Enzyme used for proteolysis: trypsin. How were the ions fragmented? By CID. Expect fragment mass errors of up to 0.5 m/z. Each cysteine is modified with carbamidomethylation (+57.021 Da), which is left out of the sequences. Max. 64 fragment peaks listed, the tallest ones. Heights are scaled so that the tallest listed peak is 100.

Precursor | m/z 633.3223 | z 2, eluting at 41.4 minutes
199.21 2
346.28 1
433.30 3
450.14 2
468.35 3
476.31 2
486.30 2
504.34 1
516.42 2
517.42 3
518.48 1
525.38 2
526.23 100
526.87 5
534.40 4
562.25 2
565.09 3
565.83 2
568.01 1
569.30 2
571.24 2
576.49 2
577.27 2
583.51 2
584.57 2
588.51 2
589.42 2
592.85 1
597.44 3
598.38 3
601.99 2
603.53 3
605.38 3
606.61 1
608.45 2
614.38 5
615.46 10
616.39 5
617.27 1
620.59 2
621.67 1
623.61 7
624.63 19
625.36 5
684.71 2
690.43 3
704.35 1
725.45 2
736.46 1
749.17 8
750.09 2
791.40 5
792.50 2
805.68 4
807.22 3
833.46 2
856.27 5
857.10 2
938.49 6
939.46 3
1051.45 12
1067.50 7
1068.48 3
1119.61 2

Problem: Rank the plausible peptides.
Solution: VVEFTQESAQK - 99%

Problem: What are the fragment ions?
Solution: parent-H2O^2 = 624.63; y(9) = 1067.50; y(8) = 938.49; y(7) = 791.40; y(9)^2 = 534.40; y(4) = 433.30; y(9)+i = 1068.48; y(8)+i = 939.46; y(6) = 690.43; y(5) = 562.25; b(7) = 833.46; b(2) = 199.21; y(7)+i = 792.50; y(3) = 346.28; b(6) = 704.35

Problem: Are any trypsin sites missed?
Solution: Missed sites: 0.

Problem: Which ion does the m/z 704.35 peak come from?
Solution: m/z 704.35 is assigned as b(6), that is, the first 6 residues (VVEFTQ), charge 1+.

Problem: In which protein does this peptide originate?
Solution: Protein disulfide-isomerase (CGI_10026048, K1Q6X5), residues 232 to 242 (shared; other genes: 5).

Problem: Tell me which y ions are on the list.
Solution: y3, y4, y5, y6, y7, y8 and y9.